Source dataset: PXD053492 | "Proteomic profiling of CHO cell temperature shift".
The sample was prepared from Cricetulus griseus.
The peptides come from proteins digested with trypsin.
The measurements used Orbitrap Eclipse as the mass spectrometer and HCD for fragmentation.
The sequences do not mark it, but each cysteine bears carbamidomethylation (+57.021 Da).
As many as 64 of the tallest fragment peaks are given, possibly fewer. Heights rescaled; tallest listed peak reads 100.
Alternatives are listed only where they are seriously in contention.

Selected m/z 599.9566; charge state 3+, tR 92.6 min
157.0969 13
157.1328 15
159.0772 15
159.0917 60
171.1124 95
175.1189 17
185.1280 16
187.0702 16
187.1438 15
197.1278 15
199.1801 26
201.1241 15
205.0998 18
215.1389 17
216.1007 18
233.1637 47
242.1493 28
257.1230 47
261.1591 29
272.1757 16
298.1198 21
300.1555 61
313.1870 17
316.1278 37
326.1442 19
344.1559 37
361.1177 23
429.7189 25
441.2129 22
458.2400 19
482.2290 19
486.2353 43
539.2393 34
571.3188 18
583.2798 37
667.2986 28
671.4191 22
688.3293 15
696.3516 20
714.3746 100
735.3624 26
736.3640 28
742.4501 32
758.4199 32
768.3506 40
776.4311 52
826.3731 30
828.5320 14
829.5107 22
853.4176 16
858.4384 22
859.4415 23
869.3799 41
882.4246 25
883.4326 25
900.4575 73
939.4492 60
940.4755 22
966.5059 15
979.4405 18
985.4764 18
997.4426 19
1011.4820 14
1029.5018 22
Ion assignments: y1 +R 175.1189 | y4 +GFC 539.2393 | y5 +Q 667.2986 | y6 +T 768.3506 | y7 +T 869.3799 | y8 +Q 997.4426 | b3 +MND 361.1177 | b6 +LTI 688.3293 | y8-H2O 979.4405
Top candidate: MNDLTIIQTTQGFCR, probability 90%
Modified residues: only the fixed ones
Chemical formula: C75H124N22O25S2
Explained intensity: 13%
Taxon: Cricetulus griseus
Measured neutral mass: 1796.848 Da